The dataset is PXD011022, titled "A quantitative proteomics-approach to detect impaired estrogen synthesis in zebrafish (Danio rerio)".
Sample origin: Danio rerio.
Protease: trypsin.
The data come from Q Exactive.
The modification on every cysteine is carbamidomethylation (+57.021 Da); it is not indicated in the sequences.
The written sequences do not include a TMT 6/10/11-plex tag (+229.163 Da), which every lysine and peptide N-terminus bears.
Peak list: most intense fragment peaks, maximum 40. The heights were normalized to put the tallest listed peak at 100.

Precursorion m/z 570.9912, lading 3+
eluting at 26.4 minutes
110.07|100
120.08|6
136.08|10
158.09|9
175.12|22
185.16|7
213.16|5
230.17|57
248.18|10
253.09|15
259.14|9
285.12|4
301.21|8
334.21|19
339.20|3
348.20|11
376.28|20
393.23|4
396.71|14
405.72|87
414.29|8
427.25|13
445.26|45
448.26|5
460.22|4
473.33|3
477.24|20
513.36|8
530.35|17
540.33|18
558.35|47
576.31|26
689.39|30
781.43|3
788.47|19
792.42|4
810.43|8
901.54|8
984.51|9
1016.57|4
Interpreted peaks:
* 110.07 = immonium H
* 405.72 = b5++
* 230.17 = whole tag
* 376.28 = y1
* 788.47 = y4
* 396.71 = b5-H2O++
* 348.20 = b4++
* 901.54 = y5
* 810.43 = b5
* 120.08 = immonium F
* 1016.57 = y6
* 792.42 = b5-H2O
* 339.20 = b4-H2O++
ID: DPPRDIQHFK
Posterior probability: 0.90
Monoisotopic mass: 1709.9619 Da
Explained intensity: 48%
Cleavages seen: 4 of 9
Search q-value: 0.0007
Source protein: Rhotekin-2 (rtkn2, Q5XIZ9)
Neutral mass: 1709.952 Da